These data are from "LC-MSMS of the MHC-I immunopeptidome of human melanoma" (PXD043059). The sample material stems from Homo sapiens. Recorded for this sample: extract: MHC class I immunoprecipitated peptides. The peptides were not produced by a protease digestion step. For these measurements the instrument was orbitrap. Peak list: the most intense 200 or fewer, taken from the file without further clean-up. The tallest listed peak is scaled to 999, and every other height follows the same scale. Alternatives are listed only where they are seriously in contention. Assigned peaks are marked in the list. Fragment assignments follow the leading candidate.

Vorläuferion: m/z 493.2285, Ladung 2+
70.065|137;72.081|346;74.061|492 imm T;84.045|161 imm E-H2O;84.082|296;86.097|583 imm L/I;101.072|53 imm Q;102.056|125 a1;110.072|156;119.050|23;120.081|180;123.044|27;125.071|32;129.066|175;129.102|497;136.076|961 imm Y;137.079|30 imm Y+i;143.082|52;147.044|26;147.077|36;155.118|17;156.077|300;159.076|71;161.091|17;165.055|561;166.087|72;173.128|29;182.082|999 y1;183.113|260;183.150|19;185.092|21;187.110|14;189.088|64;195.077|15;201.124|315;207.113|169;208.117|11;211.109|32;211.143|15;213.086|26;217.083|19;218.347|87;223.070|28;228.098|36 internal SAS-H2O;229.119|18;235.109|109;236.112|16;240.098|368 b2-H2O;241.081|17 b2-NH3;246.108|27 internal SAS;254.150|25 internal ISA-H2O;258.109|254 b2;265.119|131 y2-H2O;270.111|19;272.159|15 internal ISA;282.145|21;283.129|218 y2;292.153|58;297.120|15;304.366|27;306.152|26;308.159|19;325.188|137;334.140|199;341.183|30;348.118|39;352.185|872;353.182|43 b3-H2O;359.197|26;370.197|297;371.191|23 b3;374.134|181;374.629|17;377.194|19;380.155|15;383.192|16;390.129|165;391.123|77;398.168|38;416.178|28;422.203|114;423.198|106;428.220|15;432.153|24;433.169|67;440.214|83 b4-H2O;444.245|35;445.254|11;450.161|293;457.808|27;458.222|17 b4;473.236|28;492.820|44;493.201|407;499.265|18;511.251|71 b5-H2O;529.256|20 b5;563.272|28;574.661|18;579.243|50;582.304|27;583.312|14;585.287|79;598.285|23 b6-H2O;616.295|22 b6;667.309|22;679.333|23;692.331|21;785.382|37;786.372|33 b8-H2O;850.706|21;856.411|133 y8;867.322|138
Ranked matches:
- EQISASSTY - 99%
Molecular formula: C41H64N10O18
Precursor error: +2.5 ppm
Cleavages seen: 8 of 8
Source protein: Neuropilin-2 (NRP2, O60462)
Position in protein: 291-299
Order not fixed by the main ion series: none